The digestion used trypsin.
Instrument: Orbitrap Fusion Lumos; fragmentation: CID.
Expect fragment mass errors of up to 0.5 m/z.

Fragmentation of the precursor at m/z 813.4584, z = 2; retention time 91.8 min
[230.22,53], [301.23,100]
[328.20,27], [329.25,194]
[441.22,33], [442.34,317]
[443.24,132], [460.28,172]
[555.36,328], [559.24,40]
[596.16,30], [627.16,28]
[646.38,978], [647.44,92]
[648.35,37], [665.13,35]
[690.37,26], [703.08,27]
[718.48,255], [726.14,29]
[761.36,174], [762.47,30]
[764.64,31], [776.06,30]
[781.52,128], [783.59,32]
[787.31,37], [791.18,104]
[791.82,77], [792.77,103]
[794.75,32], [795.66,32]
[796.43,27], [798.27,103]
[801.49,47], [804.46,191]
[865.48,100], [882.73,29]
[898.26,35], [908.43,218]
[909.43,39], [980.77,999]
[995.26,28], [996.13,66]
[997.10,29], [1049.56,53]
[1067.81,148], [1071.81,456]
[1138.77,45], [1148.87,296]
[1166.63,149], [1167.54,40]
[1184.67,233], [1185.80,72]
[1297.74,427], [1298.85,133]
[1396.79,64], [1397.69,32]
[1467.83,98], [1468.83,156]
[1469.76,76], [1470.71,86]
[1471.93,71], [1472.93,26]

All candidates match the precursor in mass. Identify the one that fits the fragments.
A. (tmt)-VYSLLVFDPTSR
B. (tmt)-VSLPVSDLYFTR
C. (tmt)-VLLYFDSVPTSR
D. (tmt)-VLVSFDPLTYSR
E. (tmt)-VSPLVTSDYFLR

C fits best. Matched b and y ions: 4 for A, 2 for B, 16 for C, 4 for D and 2 for E.

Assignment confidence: almost certain
Ions assigned: y4 460.28, y5 559.24, y6 646.38, y7 761.36, y8 908.43, y10 1184.67, y11 1297.74, b1 329.25, b2 442.34, b3 555.36, b4 718.48, b5 865.48, b6 980.77, b7 1067.81, b8 1166.63, b7-18 1049.56, a1 301.23, a8 1138.77, p-18^2 804.46, y6 isotope 647.44, y7 isotope 762.47, y8 isotope 909.43, y10 isotope 1185.80, y11 isotope 1298.85